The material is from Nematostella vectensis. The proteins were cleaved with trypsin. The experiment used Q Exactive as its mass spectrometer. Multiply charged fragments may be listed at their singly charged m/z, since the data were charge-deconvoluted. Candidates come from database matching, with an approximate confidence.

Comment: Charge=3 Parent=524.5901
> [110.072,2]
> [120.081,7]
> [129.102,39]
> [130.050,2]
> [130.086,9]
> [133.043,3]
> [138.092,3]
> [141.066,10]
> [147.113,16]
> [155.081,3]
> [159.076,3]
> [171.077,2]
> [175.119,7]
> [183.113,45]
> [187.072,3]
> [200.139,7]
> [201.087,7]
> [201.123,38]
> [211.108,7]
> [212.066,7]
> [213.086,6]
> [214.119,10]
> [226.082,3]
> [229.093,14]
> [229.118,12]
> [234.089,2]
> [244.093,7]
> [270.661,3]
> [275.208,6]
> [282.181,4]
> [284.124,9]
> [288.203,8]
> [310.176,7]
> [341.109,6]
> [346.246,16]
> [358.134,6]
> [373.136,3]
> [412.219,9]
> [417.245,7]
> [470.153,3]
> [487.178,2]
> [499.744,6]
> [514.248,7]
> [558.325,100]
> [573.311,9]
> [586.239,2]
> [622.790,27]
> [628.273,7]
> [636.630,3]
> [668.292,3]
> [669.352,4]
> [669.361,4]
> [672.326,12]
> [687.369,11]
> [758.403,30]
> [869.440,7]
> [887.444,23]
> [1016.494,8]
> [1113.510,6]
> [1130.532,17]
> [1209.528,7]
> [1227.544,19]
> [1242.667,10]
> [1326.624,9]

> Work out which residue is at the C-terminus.
K = lysine.

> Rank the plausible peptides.
EVVNNEEAEPDAKK (prob. 0.99)

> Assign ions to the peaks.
{"y1 +K": 147.113, "y2 +K": 275.208, "y3 +A": 346.246, "y5 +PD": 558.325, "y6 +E": 687.369, "y7 +A": 758.403, "y8 +E": 887.444, "y9 +E": 1016.494, "y10 +N": 1130.532, "y11++ +N": 622.790, "y12++ +V": 672.326, "b2 +EV": 229.118, "y1-H2O": 129.102, "y1-NH3": 130.086, "y5-H2O++": 270.661, "y6-H2O": 669.361, "y8-H2O": 869.440, "y9-H2O++": 499.744, "y10-NH3": 1113.510, "y11-NH3": 1227.544, "y12-NH3": 1326.624, "b2-H2O": 211.108, "b3-H2O": 310.176, "b6-NH3": 668.292, "a2": 201.123, "int(DA-CO)": 159.076, "int(DA)": 187.072, "int(AK)": 200.139, "int(EA)": 201.087, "int(PD)": 213.086, "int(VN)": 214.119, "int(NE-H2O)": 226.082, "int(NN)": 229.093, "int(NE)": 244.093, "int(PDA)": 284.124, "int(NNE)": 358.134, "int(NEE)": 373.136, "int(PDAK)": 412.219, "int(NNEE)": 487.178}